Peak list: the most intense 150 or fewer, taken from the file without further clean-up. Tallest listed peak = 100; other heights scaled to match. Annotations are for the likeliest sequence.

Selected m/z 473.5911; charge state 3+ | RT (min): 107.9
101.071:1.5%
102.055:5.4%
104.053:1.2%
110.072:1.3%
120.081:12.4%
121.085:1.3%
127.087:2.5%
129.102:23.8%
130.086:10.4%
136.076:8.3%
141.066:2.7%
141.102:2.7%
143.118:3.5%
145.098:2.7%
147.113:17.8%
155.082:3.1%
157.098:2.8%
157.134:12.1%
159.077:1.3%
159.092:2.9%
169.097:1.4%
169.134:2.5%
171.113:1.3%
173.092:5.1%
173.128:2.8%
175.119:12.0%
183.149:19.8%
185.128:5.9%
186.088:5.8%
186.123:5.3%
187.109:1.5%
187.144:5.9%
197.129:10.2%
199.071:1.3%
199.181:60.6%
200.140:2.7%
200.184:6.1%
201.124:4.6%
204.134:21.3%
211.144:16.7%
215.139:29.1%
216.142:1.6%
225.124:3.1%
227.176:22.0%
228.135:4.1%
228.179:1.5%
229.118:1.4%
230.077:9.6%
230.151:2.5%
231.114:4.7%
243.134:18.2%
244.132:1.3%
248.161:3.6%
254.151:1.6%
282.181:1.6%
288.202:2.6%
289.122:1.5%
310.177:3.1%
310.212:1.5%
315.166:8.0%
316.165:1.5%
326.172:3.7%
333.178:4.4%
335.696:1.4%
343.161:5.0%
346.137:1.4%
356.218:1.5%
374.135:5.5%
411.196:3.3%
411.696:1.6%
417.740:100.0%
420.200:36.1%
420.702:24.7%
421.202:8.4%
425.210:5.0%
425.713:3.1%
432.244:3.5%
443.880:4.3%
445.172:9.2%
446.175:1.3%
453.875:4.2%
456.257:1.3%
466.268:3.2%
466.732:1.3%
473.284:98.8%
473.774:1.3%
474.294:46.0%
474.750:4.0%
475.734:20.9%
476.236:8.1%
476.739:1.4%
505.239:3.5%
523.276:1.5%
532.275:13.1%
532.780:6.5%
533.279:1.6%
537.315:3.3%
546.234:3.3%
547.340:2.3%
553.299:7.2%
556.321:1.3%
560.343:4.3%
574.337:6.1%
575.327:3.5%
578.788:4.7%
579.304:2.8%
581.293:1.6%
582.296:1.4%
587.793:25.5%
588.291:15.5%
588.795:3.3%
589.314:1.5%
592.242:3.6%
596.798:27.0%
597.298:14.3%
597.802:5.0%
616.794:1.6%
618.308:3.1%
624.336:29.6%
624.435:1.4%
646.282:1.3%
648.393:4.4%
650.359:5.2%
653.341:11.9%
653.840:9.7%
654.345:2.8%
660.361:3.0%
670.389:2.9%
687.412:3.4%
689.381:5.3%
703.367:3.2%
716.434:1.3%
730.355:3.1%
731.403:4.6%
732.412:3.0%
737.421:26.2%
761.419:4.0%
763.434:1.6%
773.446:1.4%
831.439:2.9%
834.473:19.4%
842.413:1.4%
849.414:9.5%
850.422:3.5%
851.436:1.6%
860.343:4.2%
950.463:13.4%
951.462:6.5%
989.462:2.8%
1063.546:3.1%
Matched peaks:
mz,ion
102.055,Imm-E
129.102,y1-H2O
130.086,y1-NH3
147.113,y1
186.123,y2-H2O
187.109,y2-NH3
199.181,a2
200.184,a2 iso1
204.134,y2
227.176,b2
228.179,b2 iso1
315.166,y3-H2O
333.178,y3
356.218,b3
425.210,y7(2+)
425.713,y7(2+) iso1
432.244,y4
466.732,y8-H2O(2+)
475.734,y8(2+)
476.236,y8(2+) iso1
476.739,y8(2+) iso2
523.276,y9-H2O(2+)
532.275,y9(2+)
532.780,y9(2+) iso1
533.279,y9(2+) iso2
560.343,y5
587.793,y10-H2O(2+)
588.291,y10-H2O(2+) iso1
588.795,y10-H2O(2+) iso2
596.798,y10(2+)
597.298,y10(2+) iso1
597.802,y10(2+) iso2
653.341,y11(2+)
653.840,y11(2+) iso1
654.345,y11(2+) iso2
689.381,y6
849.414,y7
850.422,y7 iso1
950.463,y8
951.462,y8 iso1
1063.546,y9
Peptide: LLELTC[Carbamidomethyl]EKVEGK - 0.99
Modifications: carbamidomethylation on C6 | Elemental formula: C61H107N15O21S | Calculated mass: 1417.7487 Da

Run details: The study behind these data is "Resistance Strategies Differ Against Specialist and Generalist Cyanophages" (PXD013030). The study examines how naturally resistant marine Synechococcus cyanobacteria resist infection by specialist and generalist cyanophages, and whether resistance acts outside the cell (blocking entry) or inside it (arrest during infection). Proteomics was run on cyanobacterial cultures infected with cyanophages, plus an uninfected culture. Recorded for this sample: organism: Synechococcus; treatment: cyanophage infection. Enzymatic digestion was performed using trypsin. How were the spectra acquired? On Q Exactive, using HCD.